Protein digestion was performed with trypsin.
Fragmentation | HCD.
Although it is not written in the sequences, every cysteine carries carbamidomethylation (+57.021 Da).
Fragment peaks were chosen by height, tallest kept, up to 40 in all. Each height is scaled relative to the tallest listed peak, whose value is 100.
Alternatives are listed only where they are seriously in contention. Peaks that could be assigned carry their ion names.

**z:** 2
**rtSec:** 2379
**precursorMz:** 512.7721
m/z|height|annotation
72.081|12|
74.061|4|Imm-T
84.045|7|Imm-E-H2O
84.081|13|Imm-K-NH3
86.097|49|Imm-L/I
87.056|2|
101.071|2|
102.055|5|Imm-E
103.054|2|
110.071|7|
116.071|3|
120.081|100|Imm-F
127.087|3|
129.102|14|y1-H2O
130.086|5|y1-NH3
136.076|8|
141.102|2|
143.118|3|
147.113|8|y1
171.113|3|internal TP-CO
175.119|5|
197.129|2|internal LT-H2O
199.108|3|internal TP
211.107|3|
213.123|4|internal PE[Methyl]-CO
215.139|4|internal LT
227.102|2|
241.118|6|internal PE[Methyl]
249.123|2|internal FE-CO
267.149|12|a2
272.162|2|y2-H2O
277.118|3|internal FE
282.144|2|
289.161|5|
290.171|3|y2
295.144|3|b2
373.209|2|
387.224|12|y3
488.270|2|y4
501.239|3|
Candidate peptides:
1) FFELTPE[Methyl]K (0.35)
2) FFEITPE[Methyl]K (0.35)
Mass alone cannot separate the I and L versions.
Observed mass: 1023.530 Da